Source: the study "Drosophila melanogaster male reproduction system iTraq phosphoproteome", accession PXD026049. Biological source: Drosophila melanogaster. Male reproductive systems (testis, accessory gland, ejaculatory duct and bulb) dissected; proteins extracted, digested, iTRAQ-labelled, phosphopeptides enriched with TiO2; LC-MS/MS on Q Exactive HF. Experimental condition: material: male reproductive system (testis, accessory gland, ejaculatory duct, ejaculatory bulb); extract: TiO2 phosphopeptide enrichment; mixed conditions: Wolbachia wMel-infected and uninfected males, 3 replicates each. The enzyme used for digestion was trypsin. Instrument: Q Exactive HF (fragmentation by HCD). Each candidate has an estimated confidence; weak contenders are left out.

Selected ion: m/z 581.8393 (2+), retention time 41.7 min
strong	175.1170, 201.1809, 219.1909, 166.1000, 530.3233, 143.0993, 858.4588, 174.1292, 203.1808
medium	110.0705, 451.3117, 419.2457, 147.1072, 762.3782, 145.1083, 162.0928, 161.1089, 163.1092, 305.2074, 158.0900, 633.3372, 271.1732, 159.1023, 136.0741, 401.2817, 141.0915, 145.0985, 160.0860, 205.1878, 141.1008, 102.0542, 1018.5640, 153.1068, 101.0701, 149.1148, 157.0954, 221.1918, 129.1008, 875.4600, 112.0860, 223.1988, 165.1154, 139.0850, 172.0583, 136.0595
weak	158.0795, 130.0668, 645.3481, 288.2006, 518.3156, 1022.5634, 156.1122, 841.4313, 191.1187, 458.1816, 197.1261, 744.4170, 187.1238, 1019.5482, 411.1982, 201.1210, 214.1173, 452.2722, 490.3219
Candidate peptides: {"[+304.2054]-NVDEILR": 0.98}
Modifications: an iTRAQ 8-plex tag on the N-terminus
Formula: C43[13C]7H87N14[15N]O16
Monoisotopic mass: 1161.6660 Da
Precursor mass error: -1.7 ppm
Cleavages seen: 6 of 6
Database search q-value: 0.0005
Precursor neutral mass: 1161.664 Da
Order not fixed by the main ion series: none
Fragment assignments: 102.05 = imm(E) | 112.09 = imm(R-NH3) | 158.09 = y1-NH3 | 175.12 = y1 | 271.17 = y2-NH3 | 288.20 = y2 | 305.21 = tag ion | 401.28 = y3 | 419.25 = b1 | 490.32 = a2 | 518.32 = b2 | 530.32 = y4 | 633.34 = b3 | 645.35 = y5 | 744.42 = y6 | 762.38 = b4 | 875.46 = b5